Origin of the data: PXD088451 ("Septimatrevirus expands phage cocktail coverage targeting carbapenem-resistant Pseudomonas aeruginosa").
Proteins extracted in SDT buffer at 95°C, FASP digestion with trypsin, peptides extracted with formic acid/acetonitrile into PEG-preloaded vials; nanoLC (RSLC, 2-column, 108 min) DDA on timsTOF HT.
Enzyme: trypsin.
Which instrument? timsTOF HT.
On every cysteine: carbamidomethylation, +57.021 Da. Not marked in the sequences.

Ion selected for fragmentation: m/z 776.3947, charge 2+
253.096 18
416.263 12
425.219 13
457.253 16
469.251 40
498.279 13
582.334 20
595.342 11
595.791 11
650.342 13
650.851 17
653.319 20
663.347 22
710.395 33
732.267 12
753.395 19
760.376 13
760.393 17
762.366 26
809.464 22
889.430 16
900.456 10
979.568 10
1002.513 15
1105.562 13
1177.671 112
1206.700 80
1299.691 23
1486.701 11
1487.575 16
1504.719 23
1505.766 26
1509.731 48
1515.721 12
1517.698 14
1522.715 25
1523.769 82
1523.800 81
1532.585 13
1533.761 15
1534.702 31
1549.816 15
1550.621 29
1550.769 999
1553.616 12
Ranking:
  HDPSLLEAASDLGAR [high, 90%]
Mods: none
Molecular formula: C65H106N20O24
Monoisotopic mass: 1550.7689 Da
Explained intensity: 7%
Cleavages seen: 5 of 14
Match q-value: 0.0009
Neutral mass: 1550.775 Da
Ions assigned:
| m/z | ion |
|---|---|
| 1299.691 | y13 |
| 663.347 | b6 |
| 253.096 | b2 |
| 760.393 | y8 |
| 889.430 | y9 |
| 1002.513 | y10 |
| 650.342 | y13 2+ |
| 416.263 | y4 |